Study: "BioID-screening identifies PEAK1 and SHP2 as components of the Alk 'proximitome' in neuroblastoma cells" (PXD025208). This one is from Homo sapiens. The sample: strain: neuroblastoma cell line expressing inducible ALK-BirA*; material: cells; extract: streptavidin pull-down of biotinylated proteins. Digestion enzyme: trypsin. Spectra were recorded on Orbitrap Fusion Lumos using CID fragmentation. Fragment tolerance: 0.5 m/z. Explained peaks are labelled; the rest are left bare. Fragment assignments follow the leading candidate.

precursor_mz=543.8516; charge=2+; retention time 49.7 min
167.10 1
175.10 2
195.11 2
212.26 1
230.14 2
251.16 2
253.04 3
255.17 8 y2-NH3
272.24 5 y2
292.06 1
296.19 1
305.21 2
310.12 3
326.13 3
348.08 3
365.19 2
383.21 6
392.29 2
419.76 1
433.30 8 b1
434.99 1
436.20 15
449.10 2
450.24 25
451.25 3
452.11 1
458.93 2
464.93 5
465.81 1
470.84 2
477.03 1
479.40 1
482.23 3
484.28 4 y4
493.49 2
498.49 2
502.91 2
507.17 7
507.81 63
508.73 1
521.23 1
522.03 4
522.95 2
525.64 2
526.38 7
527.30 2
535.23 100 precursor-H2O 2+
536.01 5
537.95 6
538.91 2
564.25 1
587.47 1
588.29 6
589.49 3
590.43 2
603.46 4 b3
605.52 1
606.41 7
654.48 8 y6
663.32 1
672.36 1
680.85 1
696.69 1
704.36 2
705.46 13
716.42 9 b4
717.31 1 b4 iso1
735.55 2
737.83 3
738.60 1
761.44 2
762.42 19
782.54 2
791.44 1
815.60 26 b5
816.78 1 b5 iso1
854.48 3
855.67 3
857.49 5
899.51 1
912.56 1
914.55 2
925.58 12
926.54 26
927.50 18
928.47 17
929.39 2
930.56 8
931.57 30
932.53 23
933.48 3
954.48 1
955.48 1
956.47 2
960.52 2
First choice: (+304.21)-QLGLVPR
Conf.: probable
Mods: a TMTpro tag on the N-terminus | Bonds covered: 4 of 6 | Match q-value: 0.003 | Precursor neutral mass: 1085.689 Da | Stretches of unproven order: L2-G3, P6-R7